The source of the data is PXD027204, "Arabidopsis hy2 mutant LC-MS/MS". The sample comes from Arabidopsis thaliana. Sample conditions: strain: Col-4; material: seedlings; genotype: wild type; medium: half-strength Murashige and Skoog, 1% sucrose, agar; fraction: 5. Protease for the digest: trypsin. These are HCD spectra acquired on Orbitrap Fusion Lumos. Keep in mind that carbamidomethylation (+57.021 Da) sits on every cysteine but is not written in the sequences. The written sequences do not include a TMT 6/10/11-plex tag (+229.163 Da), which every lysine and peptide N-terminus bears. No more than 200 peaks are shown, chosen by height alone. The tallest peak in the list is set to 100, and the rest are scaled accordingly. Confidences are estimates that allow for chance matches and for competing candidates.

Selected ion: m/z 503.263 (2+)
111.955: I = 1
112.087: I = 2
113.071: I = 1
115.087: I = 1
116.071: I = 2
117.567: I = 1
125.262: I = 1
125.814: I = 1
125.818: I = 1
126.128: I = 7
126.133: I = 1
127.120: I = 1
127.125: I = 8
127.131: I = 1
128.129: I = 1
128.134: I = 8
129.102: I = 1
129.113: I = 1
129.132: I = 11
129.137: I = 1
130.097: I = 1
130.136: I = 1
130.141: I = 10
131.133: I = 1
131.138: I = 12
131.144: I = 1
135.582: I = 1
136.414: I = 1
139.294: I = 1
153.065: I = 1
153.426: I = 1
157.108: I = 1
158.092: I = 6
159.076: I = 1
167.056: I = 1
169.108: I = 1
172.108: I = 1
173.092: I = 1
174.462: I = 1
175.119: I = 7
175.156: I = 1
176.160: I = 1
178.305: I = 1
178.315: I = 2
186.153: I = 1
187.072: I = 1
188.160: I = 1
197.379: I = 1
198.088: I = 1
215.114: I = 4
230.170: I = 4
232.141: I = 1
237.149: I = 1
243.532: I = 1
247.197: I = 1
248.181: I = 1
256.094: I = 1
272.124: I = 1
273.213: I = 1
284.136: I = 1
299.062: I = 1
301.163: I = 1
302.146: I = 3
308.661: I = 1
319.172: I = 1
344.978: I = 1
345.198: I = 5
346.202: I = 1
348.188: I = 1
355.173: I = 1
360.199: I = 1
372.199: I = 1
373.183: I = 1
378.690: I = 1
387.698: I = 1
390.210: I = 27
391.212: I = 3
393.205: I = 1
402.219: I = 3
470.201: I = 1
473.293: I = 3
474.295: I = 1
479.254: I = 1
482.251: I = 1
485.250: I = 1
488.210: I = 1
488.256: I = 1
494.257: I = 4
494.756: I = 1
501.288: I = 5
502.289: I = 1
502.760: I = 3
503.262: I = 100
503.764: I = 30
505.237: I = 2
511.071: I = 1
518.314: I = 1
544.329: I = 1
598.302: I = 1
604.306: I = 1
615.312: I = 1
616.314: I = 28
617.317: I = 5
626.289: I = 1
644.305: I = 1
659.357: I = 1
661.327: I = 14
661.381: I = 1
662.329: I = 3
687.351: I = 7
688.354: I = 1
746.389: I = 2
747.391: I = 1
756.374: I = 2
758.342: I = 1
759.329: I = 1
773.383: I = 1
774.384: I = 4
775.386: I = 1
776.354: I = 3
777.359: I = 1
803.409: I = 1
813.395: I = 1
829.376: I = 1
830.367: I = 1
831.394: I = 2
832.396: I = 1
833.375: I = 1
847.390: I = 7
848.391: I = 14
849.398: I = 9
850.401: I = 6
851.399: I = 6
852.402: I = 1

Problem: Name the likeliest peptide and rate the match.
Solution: DGVDASGR (near certain, 99%)

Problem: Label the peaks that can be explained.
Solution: imm(R-NH3) at 112.087, tag reporter at 126.128, tag reporter at 126.133, tag reporter at 127.120, tag reporter at 127.125, tag reporter at 127.131, tag reporter at 128.129, tag reporter at 128.134, imm(R) at 129.113, tag reporter at 129.132, tag reporter at 129.137, tag reporter at 130.136, tag reporter at 130.141, tag reporter at 131.133, tag reporter at 131.138, tag reporter at 131.144, y1-H2O at 157.108, y1-NH3 at 158.092, internal AS at 159.076, y1 at 175.119, internal DA at 187.072, y2-NH3 at 215.114, tag ion at 230.170, y2 at 232.141, internal GVD at 272.124, y3-H2O at 301.163, y3-NH3 at 302.146, y3 at 319.172, b1 at 345.198, b1 iso1 at 346.202, y4-H2O at 372.199, y4-NH3 at 373.183, y4 at 390.210, y4 iso1 at 391.212, b2 at 402.219, a3 at 473.293, a3 iso1 at 474.295, y5-NH3 at 488.210, prec-H2O^2+ at 494.257, prec-H2O^2+ iso1 at 494.756, b3 at 501.288, b3 iso1 at 502.289, prec^2+ at 503.262, prec^2+ iso1 at 503.764, y5 at 505.237, b4-H2O at 598.302, y6 at 604.306, b4 at 616.314, b4 iso1 at 617.317, y7-NH3 at 644.305, a5 at 659.357, y7 at 661.327, y7 iso1 at 662.329, b5 at 687.351, b5 iso1 at 688.354, a6 at 746.389, a6 iso1 at 747.391, b6-H2O at 756.374, b6 at 774.384, b6 iso1 at 775.386, b7-H2O at 813.395

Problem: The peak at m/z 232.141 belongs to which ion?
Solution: The ion at m/z 232.141 is y2, corresponding to the last 2 residues (GR), charge 1+.

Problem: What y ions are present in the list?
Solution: y1, y2, y3, y4, y5, y6 and y7.

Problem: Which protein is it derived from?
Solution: Photosystem II 10 kDa polypeptide, chloroplastic (PSBR, P27202), residues 63 to 70 (other genes whose proteins hold it: 1).